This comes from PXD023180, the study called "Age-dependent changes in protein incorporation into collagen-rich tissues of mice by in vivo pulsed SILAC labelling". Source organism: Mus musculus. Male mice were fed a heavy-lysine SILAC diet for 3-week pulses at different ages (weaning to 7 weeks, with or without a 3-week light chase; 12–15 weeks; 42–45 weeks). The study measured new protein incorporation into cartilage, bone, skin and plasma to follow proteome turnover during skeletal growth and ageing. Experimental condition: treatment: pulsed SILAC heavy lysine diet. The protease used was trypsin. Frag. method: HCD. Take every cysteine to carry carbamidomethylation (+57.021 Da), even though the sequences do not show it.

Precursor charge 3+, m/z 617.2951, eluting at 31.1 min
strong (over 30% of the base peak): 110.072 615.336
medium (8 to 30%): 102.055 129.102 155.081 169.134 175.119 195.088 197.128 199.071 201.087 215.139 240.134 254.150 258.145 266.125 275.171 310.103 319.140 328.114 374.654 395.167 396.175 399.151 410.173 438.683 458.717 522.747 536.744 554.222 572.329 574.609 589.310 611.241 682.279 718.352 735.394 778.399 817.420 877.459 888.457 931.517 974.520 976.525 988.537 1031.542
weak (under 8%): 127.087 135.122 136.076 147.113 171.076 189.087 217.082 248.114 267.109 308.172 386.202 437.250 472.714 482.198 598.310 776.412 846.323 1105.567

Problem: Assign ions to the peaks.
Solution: y(1) +R = 175.119, y(4) +PWR(+0.98) = 615.336, y(4)²⁺ = 308.172, y(5) +Y = 778.399, y(7) +PV = 974.520, y(8) +G = 1031.542, y(14)³⁺ = 574.609, b(3) +AGH = 266.125, b(4) +E = 395.167, b(5) +S = 482.198, b(6) +E = 611.241, b(7) +A = 682.279, b(8)²⁺ +H = 410.173, b(9)²⁺ +G = 438.683, b(11)²⁺ +PV = 536.744, y(4)-NH3 = 598.310, b(3)-H2O = 248.114, int. GP-CO = 127.087, int. GP = 155.081, int. PV-CO = 169.134, int. ES-CO = 189.087, int. GH = 195.088, int. PV = 197.128, int. ES-H2O = 199.071, int. EA = 201.087, int. ES = 217.082, int. GPV = 254.150, int. HE = 267.109, imm(E) = 102.055, imm(H) = 110.072, imm(Y) = 136.076

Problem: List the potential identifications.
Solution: AGHESEAHGPVYPWR(+0.98)R (high, 90%)